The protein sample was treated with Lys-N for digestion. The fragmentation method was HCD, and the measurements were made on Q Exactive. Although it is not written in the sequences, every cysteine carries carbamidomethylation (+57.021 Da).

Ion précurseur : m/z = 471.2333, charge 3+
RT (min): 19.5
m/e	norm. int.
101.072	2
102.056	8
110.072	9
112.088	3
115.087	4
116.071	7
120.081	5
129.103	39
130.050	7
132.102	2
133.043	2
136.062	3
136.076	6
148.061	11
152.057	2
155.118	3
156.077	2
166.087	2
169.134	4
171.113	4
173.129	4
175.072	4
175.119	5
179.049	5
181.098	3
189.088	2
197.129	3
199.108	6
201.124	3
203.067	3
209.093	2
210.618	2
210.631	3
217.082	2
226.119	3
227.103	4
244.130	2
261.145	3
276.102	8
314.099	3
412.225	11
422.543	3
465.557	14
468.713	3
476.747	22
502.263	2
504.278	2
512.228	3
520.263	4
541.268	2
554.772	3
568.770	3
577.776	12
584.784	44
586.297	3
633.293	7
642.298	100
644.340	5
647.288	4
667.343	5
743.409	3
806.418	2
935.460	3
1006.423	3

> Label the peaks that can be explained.
148.061: y1+ +E
261.145: y2+ +L
504.278: y4+ +RS
667.343: y5+ +Y
412.225: y6++ +R
476.747: y7++ +E
541.268: y8++ +E
584.784: y9++ +S
642.298: y10++ +D
244.130: b2+ +KD
166.087: b3++ +S
130.050: y1-H2O+
806.418: y6-NH3+
935.460: y7-NH3+
633.293: y10-H2O++
226.119: b2-H2O+
227.103: b2-NH3+
465.557: p-NH3+++
173.129: int. SL-CO
175.072: int. DS-CO
189.088: int. SE-CO
201.124: int. SL
203.067: int. DS
217.082: int. SE
102.056: Imm-E
112.088: Imm-R-NH3
136.076: Imm-Y

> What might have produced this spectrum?
KDSEERYRSLE
Chance of being right: 0.99
Could also be: -

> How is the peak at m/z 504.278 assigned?
m/z 504.278, ion y4+, the last 4 residues (RSLE), charge 1+.

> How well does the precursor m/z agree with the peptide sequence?
The mass error is +2.9 ppm, as the calculated m/z is 471.2319.

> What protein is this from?
SH3 domain-containing protein (BOX15_Mlig018154g1, A0A267GU25), residues 2089 to 2099; number of other genes with the same peptide: 3.